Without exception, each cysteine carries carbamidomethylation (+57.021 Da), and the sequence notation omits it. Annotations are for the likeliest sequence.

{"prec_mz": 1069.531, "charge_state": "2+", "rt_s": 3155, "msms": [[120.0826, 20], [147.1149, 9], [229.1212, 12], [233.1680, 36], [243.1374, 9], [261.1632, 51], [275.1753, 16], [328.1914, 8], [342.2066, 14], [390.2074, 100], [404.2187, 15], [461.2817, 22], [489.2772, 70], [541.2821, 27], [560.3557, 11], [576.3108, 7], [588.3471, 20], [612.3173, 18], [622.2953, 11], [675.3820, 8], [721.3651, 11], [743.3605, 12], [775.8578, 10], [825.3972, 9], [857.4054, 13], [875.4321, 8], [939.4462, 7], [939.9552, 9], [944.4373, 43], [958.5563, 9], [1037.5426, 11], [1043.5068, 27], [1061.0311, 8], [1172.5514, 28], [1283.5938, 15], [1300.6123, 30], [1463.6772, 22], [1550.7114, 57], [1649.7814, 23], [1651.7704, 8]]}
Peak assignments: 147.1149 [y1+ +K], 275.1753 [y3+ +GA], 404.2187 [y4+ +E], 541.2821 [y5+ +H], 612.3173 [y6+ +A], 743.3605 [y7+ +M], 857.4054 [y8+ +N], 944.4373 [y9+ +S], 1043.5068 [y10+ +V], 1172.5514 [y11+ +E], 1300.6123 [y12+ +Q], 1463.6772 [y13+ +Y], 1550.7114 [y14+ +S], 775.8578 [y14++], 1649.7814 [y15+ +V], 825.3972 [y15++], 939.4462 [y17++ +EV], 261.1632 [b2+ +FL], 390.2074 [b3+ +E], 489.2772 [b4+ +V], 588.3471 [b5+ +V], 675.3820 [b6+ +S], 1283.5938 [y12-NH3+], 233.1680 [a2+], 461.2817 [a4+], 560.3557 [a5+], 229.1212 [internal EV], 243.1374 [internal LE], 328.1914 [internal EVV], 342.2066 [internal LEV], 120.0826 [immonium F], 939.9552 [y17++ M+1]
Top candidate: FLEVVSYQEVSNMAHEGAK [99%]
Modifications: none
Chemical formula: C94H144N24O31S
Monoisotopic mass: 2137.0150 Da
Explained intensity: 91%
From protein: Aspartokinase (dapG, A0AAW9K5G3)
Position in protein: 196-214
Protein's organism: Carnobacterium maltaromaticum
Precursor neutral mass: 2137.047 Da

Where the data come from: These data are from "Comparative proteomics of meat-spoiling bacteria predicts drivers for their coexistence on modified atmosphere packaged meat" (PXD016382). Conditions of this sample: material: bacterial cells; medium: meat simulation medium; time: exponential growth phase. Digest: trypsin. Recorded with HCD fragmentation (instrument: Q Exactive HF-X).